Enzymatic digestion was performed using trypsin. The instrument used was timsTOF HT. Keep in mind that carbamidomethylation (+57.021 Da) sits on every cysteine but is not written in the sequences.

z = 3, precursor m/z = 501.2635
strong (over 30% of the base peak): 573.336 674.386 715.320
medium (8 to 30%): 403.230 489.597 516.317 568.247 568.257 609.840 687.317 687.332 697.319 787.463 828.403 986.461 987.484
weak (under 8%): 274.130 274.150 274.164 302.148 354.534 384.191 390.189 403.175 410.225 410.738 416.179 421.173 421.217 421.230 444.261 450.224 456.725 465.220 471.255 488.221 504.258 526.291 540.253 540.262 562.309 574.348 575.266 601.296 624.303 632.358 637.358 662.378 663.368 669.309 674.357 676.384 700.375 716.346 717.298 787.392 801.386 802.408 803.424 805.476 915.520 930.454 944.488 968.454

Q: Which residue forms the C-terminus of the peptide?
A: The residue is arginine (R).

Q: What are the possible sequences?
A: EHPGFFITGIVER (prob. 99%)

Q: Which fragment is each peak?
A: 302.15 = internal PGF, 403.18 = b4-H2O, 403.23 = y3, 516.32 = y4, 540.25 = a5, 568.25 = b5, 573.34 = y5, 609.84 = y11-NH3 2+, 674.39 = y6, 697.32 = b6-H2O, 715.32 = b6, 787.46 = y7, 828.40 = b7, 968.45 = b9-H2O, 986.46 = b9

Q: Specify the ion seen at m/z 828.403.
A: m/z 828.403 is due to b7, that is, the first 7 residues (EHPGFFI), charge 1+.

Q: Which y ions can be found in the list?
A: y3, y4, y5, y6 and y7.

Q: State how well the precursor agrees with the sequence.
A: With a calculated m/z of 501.2648, the error comes to -2.6 ppm.

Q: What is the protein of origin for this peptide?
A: Oxidoreductase (D1632_16710, A0A3M7L910), residues 25 to 37.